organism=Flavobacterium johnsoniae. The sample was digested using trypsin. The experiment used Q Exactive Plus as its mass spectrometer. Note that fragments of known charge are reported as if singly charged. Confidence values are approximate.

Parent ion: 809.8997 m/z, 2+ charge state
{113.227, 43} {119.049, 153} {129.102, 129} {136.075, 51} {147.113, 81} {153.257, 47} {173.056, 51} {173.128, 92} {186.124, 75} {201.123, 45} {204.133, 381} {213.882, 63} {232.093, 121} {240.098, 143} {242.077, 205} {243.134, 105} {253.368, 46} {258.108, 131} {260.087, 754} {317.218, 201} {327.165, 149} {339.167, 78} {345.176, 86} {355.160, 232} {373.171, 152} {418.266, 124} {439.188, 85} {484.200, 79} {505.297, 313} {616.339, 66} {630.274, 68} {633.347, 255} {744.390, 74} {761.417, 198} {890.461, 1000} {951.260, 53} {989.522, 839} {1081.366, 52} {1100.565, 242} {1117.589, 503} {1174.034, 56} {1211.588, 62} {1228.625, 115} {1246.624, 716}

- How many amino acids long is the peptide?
  Length: 15 residues.

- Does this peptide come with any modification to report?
  Affirmative: deamidation on N1.

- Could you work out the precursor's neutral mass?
  Multiplying (m/z − 1.00728) by 2 gives a neutral mass of 1617.785 Da.

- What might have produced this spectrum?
  N[Deamidated]GSIEQVEQQSTLGK
Confidence: 0.99

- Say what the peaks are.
  147.11 is y1 +K | 204.13 is y2 +G | 317.22 is y3 +L | 418.27 is y4 +T | 505.30 is y5 +S | 633.35 is y6 +Q | 761.42 is y7 +Q | 890.46 is y8 +E | 989.52 is y9 +V | 1117.59 is y10 +Q | 1246.62 is y11 +E | 173.06 is b2 +N[Deamidated]G | 260.09 is b3 +S | 373.17 is b4 +I | 630.27 is b6 +EQ | 129.10 is y1-18 | 186.12 is y2-18 | 616.34 is y6-17 | 744.39 is y7-17 | 1100.57 is y10-17 | 1228.63 is y11-18 | 242.08 is b3-18 | 355.16 is b4-18 | 484.20 is b5-18 | 232.09 is a3 | 345.18 is a4 | 173.13 is int. SI-28 | 201.12 is int. SI | 240.10 is int. EQ-18 | 243.13 is int. IE | 258.11 is int. EQ